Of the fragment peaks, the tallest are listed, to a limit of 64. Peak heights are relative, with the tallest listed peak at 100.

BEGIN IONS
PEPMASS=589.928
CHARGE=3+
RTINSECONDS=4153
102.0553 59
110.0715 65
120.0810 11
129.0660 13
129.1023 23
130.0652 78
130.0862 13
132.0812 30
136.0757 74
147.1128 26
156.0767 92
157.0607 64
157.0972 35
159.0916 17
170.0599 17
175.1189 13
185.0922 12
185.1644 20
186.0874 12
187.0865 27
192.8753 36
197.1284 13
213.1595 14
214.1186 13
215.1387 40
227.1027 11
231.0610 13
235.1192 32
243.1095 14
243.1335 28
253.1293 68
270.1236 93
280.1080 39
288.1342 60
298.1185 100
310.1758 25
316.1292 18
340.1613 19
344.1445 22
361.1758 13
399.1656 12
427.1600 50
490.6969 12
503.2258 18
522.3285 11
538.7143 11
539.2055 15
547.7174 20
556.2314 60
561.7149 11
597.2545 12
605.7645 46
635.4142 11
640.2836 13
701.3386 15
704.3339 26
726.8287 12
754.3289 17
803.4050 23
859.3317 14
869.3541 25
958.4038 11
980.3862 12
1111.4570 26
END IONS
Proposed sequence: EWEIVNQDNHYSPH (confident, 99%)
Modifications: none | Elemental formula: C78H106N22O26 | Calculated monoisotopic mass: 1766.7649 Da | Share of listed intensity explained: 60% | Bond coverage: 10 of 13 | Protein match: Dopamine beta-hydroxylase (DBH, P09172) | Location: 430-443 | Protein's organism: Homo sapiens | Neutral mass: 1766.762 Da | Order not shown by the fragments: E1-W2, E3-I4, N6-Q7
Peak assignments:
mz,ion
156.0767,y1
253.1293,y2
340.1613,y3
503.2258,y4
640.2836,y5
754.3289,y6
869.3541,y7
1111.4570,y9
556.2314,y9++
605.7645,y10++
726.8287,y12++
316.1292,b2
235.1192,y2-H2O
243.1095,y4-H2O++
980.3862,y8-NH3
490.6969,y8-NH3++
547.7174,y9-NH3++
597.2545,y10-NH3++
298.1185,b2-H2O
427.1600,b3-H2O
102.0553,a1
288.1342,a2
157.0972,int(SP-CO)
185.0922,int(SP)
185.1644,int(IV-CO)
213.1595,int(IV)
214.1186,int(VN)
215.1387,int(EI-CO)
243.1335,int(EI)
110.0715,imm H
136.0757,imm Y
159.0916,imm W

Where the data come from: Sample source (organism): Homo sapiens. Sample details: extract: depleted plasma, basic reversed-phase peptide fraction; fraction: 5. Which fragmentation method? HCD.